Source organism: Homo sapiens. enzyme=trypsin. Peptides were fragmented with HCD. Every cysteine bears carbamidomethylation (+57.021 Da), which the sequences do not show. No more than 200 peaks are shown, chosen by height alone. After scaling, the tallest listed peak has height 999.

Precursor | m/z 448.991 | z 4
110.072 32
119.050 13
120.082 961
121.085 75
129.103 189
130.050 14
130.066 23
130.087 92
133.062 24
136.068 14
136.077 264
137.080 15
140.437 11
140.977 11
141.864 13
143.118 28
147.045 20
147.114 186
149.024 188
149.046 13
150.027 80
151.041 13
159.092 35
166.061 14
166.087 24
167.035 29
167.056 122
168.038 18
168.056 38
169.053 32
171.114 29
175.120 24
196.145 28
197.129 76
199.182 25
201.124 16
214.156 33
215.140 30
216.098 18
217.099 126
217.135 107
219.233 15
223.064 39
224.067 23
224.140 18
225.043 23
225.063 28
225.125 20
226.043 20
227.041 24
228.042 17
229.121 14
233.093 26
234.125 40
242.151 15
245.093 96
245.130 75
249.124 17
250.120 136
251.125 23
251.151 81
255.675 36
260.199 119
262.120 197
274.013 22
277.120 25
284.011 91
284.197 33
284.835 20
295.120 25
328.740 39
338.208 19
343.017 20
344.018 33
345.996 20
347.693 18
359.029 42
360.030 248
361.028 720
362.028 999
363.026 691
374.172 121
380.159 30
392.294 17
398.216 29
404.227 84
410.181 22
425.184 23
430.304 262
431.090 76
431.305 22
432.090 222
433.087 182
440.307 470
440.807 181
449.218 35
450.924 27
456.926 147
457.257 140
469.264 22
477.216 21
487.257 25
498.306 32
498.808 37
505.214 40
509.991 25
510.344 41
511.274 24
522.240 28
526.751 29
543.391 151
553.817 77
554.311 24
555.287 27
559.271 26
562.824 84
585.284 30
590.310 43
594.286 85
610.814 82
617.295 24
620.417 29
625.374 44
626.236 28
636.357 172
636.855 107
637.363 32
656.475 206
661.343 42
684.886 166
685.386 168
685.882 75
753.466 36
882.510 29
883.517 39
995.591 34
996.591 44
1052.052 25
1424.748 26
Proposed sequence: FNYPFELEKDLHLK
Confidence: 99%
Alternative assignments: -
Elemental formula: C86H125N19O23 | Share of listed intensity explained: 34% | Bonds covered: 11 of 13 | Species: Homo sapiens
Fragment annotation: 120.082 [imm(F)]; 136.077 [imm(Y)]; 262.120 [b2]; 129.103 [y1-H2O]; 147.114 [y1]; 636.357 [y10^2+]; 685.386 [y11^2+ iso1]; 684.886 [y11^2+]; 456.926 [y11^3+]; 457.257 [y11^3+ iso1]; 374.172 [int(PFE)]; 260.199 [y2]; 636.855 [y10^2+ iso1]; 245.093 [b2-NH3]; 130.087 [y1-NH3]; 562.824 [y9^2+]; 553.817 [y9-H2O^2+]; 685.882 [y11^2+ iso2]; 121.085 [imm(F) iso1]; 625.374 [y5]; 510.344 [y4]; 505.214 [b4-NH3]; 234.125 [a2]; 498.808 [y8^2+ iso1]; 255.675 [y4^2+]; 753.466 [y6]; 995.591 [y8]; 498.306 [y8^2+]; 110.072 [imm(H)]; 637.363 [y10^2+ iso2]; 882.510 [y7]; 522.240 [b4]; 487.257 [int(PFEL)]; 511.274 [y12^3+]; 554.311 [y9-NH3^2+]; 425.184 [b3]; 137.080 [imm(Y) iso1]